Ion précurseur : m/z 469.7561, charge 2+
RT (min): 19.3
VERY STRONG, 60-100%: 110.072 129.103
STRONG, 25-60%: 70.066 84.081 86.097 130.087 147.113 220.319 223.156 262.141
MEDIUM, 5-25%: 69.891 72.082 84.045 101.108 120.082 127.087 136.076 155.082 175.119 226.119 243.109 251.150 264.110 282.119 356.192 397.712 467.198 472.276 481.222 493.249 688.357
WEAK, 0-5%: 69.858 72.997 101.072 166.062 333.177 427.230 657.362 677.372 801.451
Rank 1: HINQLADK
Posterior probability: 99%
Mods: none
Molecular formula: C40H67N13O13
Calculated mass: 937.4981 Da
Mass error: -0.5 ppm
Share of listed intensity explained: 69%
Taxon: Drosophila melanogaster
Stretches of unproven order: N3-Q4
Fragment assignments: {"147.11": "y1", "262.14": "y2", "333.18": "y3", "688.36": "y6", "801.45": "y7", "251.15": "b2", "493.25": "b4", "677.37": "b6", "129.10": "y1-H2O", "130.09": "y1-NH3", "223.16": "a2", "243.11": "int. NQ", "356.19": "int. INQ", "427.23": "int. NQLA", "84.05": "imm(Q-NH3)", "84.08": "imm(K-NH3)", "86.10": "imm(L/I)", "101.07": "imm(Q)", "101.11": "imm(K)", "110.07": "imm(H)"}

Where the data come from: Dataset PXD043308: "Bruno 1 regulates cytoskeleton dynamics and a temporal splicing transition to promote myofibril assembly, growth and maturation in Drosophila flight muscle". The biological material was derived from Drosophila melanogaster. The sample: material: flight muscle. Peptides were generated by digestion with trypsin. Acquisition details: instrument Q Exactive HF, fragmentation HCD.